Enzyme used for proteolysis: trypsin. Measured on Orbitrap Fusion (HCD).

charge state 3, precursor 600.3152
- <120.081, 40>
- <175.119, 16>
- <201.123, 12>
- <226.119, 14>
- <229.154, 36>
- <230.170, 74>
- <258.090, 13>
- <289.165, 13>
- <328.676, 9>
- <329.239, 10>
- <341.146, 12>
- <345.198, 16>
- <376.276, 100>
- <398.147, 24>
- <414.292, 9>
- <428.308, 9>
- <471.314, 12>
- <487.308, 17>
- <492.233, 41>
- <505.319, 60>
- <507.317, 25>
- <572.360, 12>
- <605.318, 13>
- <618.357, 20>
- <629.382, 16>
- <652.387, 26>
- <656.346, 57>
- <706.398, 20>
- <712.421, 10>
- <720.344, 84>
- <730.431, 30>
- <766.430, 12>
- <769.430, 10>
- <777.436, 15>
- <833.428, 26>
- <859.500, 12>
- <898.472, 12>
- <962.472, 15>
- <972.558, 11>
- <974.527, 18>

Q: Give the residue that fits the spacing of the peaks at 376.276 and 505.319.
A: Spacing 129.043 -> glutamate (E), residue mass 129.043.

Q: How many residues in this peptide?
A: 11 residues.

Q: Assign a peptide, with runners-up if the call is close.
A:
- (tmt)-DM(ox)IDLEANFEK(tmt) - 0.99

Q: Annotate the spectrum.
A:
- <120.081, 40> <imm. F>
- <175.119, 16> <?>
- <201.123, 12> <?>
- <226.119, 14> <?>
- <229.154, 36> <?>
- <230.170, 74> <cleaved tag>
- <258.090, 13> <?>
- <289.165, 13> <?>
- <328.676, 9> <?>
- <329.239, 10> <?>
- <341.146, 12> <?>
- <345.198, 16> <b1>
- <376.276, 100> <y1>
- <398.147, 24> <?>
- <414.292, 9> <?>
- <428.308, 9> <?>
- <471.314, 12> <?>
- <487.308, 17> <y2-H2O>
- <492.233, 41> <b2>
- <505.319, 60> <y2>
- <507.317, 25> <?>
- <572.360, 12> <?>
- <605.318, 13> <b3>
- <618.357, 20> <?>
- <629.382, 16> <?>
- <652.387, 26> <y3>
- <656.346, 57> <b4-CH4SO>
- <706.398, 20> <?>
- <712.421, 10> <?>
- <720.344, 84> <b4>
- <730.431, 30> <?>
- <766.430, 12> <y4>
- <769.430, 10> <b5-CH4SO>
- <777.436, 15> <?>
- <833.428, 26> <b5>
- <859.500, 12> <?>
- <898.472, 12> <b6-CH4SO>
- <962.472, 15> <b6>
- <972.558, 11> <?>
- <974.527, 18> <?>

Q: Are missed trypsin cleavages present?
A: No.